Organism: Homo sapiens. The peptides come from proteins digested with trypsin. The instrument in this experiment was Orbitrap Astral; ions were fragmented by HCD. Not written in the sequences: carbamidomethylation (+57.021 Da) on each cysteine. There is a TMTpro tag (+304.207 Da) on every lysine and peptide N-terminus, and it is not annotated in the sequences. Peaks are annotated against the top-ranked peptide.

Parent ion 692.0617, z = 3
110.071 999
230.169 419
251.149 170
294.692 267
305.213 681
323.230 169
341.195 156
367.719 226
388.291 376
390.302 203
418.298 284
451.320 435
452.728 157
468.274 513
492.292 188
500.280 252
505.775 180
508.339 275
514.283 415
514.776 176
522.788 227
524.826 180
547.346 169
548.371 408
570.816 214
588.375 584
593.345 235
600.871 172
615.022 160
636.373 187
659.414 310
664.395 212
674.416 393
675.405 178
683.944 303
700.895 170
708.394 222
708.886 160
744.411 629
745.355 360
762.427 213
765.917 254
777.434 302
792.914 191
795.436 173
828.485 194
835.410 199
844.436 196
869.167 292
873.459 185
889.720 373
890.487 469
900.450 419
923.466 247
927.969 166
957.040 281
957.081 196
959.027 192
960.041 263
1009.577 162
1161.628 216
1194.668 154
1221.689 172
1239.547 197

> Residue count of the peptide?
Its length is 12 residues.

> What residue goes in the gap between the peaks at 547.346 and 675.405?
Taking the difference yields 128.059, in agreement with glutamine (Q), residue mass 128.059.

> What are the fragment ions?
ion	m/z
y_1 +K	451.320
y_2 +H	588.375
y_2²⁺	294.692
y_3 +A	659.414
b_1 +I	418.298
b_2 +E	547.346
b_3 +Q	675.405
b_4 +S	762.427
b_5 +Q	890.487
b_6²⁺ +H	514.283
b_7²⁺ +L	570.816
b_9²⁺ +FQ	708.394
b_4-H2O	744.411
b_5-NH3	873.459
a_1	390.302
imm H	110.071
cleaved tag	305.213

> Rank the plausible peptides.
IEQSQHLFQAHK
P(correct): 0.99
Could also be: none

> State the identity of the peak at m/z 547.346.
The ion b_2 gives the peak at m/z 547.346; it corresponds to the first 2 residues (IE), charge 1+.

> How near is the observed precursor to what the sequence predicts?
Since the calculated m/z is 692.0612, the error works out to +0.8 ppm.

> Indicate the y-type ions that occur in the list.
y1, y2 and y3.

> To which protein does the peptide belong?
Arfaptin-1 (ARFIP1, P53367), residues 290 to 301.